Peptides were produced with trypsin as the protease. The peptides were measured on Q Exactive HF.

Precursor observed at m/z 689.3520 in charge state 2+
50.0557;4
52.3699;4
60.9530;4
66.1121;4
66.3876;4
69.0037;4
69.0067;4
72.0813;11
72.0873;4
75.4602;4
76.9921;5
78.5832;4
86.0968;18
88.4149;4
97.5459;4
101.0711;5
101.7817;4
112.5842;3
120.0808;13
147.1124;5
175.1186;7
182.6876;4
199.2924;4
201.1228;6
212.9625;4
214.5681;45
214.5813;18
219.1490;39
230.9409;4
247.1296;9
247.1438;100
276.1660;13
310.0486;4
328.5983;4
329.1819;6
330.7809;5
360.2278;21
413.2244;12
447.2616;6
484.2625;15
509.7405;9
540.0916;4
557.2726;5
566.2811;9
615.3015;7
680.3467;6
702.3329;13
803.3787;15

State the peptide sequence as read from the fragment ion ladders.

The precursor appears at m/z 689.3520 with charge 2+; its neutral mass is 1376.689 Da.

For the y series, read from the C-terminus and start from water plus a proton (19.018):
y1 175.1186: +156.1008 = R
y2 276.1660: +101.0474 = T
y3 413.2244: +137.0584 = H
y4 484.2625: +71.0381 = A
y5 615.3015: +131.0390 = M
y6 702.3329: +87.0314 = S
y7 803.3787: +101.0458 = T
What remains between the final y ion and the whole peptide (MH+)? 574.32 = residues not identified by this step

Starting from a proton (1.007), the b series reads from the N-terminus:
b2 247.1438: +246.1365 = a gap, perhaps F + V
b3 360.2278: +113.0840 = L/I
b4 447.2616: +87.0338 = S

The complement of y 803.3787 lies 128.06 from b 447.2616: Q

What the steps support is [246.1365]LSQTSMAHTR; they leave the rest open. L stands for leucine or isoleucine, which have the same mass.

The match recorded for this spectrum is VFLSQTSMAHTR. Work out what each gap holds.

246.1365 Da is VF, whose residues add up to 246.137.
Total: 1376.687 Da calculated, 1376.689 Da from the precursor.

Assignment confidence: near certain, 99%
Marked peaks: immonium V 72.0813, immonium L/I 86.0968, immonium Q 101.0711, immonium F 120.0808, y1 175.1186, LS internal 201.1228, a2 219.1490, b2 247.1438, y2 276.1660, LSQ internal 329.1819, b3 360.2278, y3 413.2244, b4 447.2616, y4 484.2625, y9 2+ 509.7405, y10-H2O 2+ 557.2726, y10 2+ 566.2811, y5 615.3015, precursor-H2O 2+ 680.3467, y6 702.3329, y7 803.3787